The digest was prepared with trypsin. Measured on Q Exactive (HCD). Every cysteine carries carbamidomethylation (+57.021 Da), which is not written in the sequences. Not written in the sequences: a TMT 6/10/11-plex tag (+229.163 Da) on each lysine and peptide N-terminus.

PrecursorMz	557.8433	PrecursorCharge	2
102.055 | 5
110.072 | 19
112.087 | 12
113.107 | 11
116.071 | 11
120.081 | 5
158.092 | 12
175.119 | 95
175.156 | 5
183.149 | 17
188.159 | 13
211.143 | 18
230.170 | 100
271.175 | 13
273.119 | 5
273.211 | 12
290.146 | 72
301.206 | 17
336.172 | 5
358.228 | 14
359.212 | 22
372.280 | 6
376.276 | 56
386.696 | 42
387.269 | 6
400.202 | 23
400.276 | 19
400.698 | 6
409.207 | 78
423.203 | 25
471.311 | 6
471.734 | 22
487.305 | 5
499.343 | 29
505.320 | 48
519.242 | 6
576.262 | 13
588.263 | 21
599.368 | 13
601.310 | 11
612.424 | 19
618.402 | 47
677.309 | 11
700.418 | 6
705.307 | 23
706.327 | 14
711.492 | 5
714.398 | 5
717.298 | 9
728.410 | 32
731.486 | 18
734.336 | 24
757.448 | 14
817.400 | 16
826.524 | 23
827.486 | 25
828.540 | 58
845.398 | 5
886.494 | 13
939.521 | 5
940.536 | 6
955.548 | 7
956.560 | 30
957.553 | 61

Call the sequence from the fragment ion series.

Precursor record: m/z 557.8433 | charge 2+ | neutral mass 1113.672 Da.

For the y series, read from the C-terminus and start from water plus a proton (19.018):
y1 175.119: +156.101 = R
y3 387.269: +212.150 = tentatively L/I + V, order unknown
y ion 757.448: +370.179 = an unassigned stretch
From the last y ion up to MH+: 357.23 = Q with the terminal +229.16

Start at 1.007 (a proton) and follow the b series from the N-terminus:
b1 358.228: +357.221 = Q with the terminal +229.16
b2 471.311: +113.083 = L/I
b3 599.368: +128.057 = Q
b4 728.410: +129.042 = E
b5 827.486: +99.076 = V
How far from the last b ion to MH+ minus water? 269.18 = tentatively L/I + R, order unknown

Joining the ladders at b 827.486 and y 175.119: 113.08 = L/I

It matches QIQEVIR, which is 1113.671 Da by calculation. The ladders do not distinguish L from I.

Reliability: 0.95
Fragment matches: 102.055 [immonium E]; 112.087 [immonium R-NH3]; 158.092 [y1-NH3]; 175.119 [y1]; 230.170 [whole tag]; 271.175 [y2-NH3]; 358.228 [b1]; 387.269 [y3]; 471.311 [b2]; 599.368 [b3]; 700.418 [a4]; 728.410 [b4]; 757.448 [y6]; 827.486 [b5]